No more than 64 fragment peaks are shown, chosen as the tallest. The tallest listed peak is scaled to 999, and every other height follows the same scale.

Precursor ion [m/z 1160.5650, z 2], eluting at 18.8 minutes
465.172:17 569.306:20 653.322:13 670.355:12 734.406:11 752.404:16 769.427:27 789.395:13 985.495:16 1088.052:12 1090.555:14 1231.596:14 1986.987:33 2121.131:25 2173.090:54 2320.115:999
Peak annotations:
* 465.172 = y3
* 569.306 = b5
* 653.322 = b6-NH3
* 670.355 = b6
* 752.404 = b7-NH3
* 769.427 = b7
* 985.495 = b19-NH3^2+
* 1090.555 = b10
* 1986.987 = b19
* 2173.090 = b20
Candidates: {"VNQNITVTGYPGDKPVATMWE": "90%"}
PTMs: none | Chemical formula: C103H158N26O33S | Bond coverage: 7 of 20 | Protein: Glutamyl endopeptidase (sspA, P0C1U8) | Protein positions: 193-213 | Species: Staphylococcus aureus | Cleavage: one end was not made by the enzyme

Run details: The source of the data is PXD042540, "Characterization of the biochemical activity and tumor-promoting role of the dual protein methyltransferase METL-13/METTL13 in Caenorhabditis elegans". Sample source (organism): Caenorhabditis elegans. Cleaved with Glu-C.